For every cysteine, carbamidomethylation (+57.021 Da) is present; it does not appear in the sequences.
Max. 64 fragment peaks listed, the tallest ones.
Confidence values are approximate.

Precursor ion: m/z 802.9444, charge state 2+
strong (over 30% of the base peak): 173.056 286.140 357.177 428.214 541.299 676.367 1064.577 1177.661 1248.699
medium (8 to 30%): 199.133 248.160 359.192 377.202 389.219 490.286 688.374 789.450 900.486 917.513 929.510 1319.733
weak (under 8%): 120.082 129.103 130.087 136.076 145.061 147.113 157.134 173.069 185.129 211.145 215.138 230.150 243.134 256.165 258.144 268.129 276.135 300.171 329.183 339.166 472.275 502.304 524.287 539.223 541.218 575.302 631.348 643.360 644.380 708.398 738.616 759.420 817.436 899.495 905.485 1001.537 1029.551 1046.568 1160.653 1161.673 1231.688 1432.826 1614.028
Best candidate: [+43.0058]-ELAALFQLWLETK
Conf.: 90%
Modified residues: carbamylation on the N-terminus
Molecular formula: C76H117N17O21
Error: +8.3 ppm
Cleavages seen: 12 of 12
Species: Homo sapiens
Residues whose order the peaks leave open: none
Ion assignments: immonium F 120.082 | y1-H2O 129.103 | y1-NH3 130.087 | a1 145.061 | y1 147.113 | internal LA-CO 157.134 | b1 173.056 | internal LA 185.129 | internal LE-CO 215.138 | y2-H2O 230.150 | internal LE 243.134 | y2 248.160 | internal LAA 256.165 | a2 258.144 | b2-H2O 268.129 | internal FQ 276.135 | b2 286.140 | internal LW 300.171 | a3 329.183 | b3-H2O 339.166 | b3 357.177 | y3-H2O 359.192 | y3 377.202 | internal LFQ 389.219 | b4 428.214 | y4-H2O 472.275 | y4 490.286 | internal LFQL 502.304 | b5 541.299 | y5 676.367 | y12-NH3++ 708.398 | y6 789.450 | y7-H2O 899.495 | y7-NH3 900.486 | y7 917.513 | b8 929.510 | y8-H2O 1046.568 | y8 1064.577 | y9 1177.661 | y10 1248.699 | y11 1319.733 | y12 1432.826

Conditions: Sample: Homo sapiens. Conditions of this sample: strain: U2OS; treatment: hydroxyurea; time: 2 h; extract: His10-SUMO-2 conjugate purification (denaturing). Enzyme used for proteolysis: trypsin. Fragmentation by HCD.